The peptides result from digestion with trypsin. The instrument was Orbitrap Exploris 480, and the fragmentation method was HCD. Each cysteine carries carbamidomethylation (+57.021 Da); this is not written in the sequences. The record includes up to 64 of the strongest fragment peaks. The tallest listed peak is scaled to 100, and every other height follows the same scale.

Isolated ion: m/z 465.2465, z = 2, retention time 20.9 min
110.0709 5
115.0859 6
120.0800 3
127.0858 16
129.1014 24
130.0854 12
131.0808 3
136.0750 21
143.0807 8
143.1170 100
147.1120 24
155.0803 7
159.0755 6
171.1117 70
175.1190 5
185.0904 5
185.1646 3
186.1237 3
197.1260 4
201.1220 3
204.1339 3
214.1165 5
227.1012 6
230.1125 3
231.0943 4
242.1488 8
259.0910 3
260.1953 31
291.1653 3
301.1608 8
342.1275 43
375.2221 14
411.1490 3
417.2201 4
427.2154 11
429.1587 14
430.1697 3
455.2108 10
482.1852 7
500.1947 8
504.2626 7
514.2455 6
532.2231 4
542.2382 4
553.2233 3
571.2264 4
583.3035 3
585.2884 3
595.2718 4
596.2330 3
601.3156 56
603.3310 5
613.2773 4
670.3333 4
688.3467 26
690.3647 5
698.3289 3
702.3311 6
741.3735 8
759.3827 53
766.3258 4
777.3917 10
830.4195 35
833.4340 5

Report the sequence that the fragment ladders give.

Neutral precursor mass: 928.478 Da, from m/z 465.2465 at charge 2+.

With water plus a proton (19.018) as the starting point, the y ladder from the C-terminus reads:
y1 147.1120: +128.0942 = K
y2 260.1953: +113.0833 = L/I
y3 375.2221: +115.0268 = D
y4 504.2626: +129.0405 = E
y5 601.3156: +97.0530 = P
y6 688.3467: +87.0311 = S
y7 759.3827: +71.0360 = A
y8 830.4195: +71.0368 = A
From the last y ion to the intact peptide (MH+): 99.07 = V

b ladder (N-terminus first), start = proton (1.007):
b2 171.1117: +170.1044 = possibly A + V, or G + L/I (order not shown)
b3 242.1488: +71.0371 = A

The matched sequence, VAASPEDIK, has a theoretical mass of 928.487 Da. The masses do not tell L from I, so that choice is not read from the ladders.

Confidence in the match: almost certain
Fragment assignments:
- int. AA-CO, 115.0859
- y1-H2O, 129.1014
- y1-NH3, 130.0854
- int. AS-CO, 131.0808
- int. AA, 143.0807
- a2, 143.1170
- y1, 147.1120
- int. AS, 159.0755
- b2, 171.1117
- int. SP, 185.0904
- int. PE, 227.1012
- int. AAS, 230.1125
- b3, 242.1488
- y2, 260.1953
- y5²⁺, 301.1608
- int. PED, 342.1275
- y3, 375.2221
- int. SPED, 429.1587
- int. PEDI, 455.2108
- y4, 504.2626
- y5-H2O, 583.3035
- y5, 601.3156
- y6-H2O, 670.3333
- y6, 688.3467
- y7-H2O, 741.3735
- y7, 759.3827
- y8, 830.4195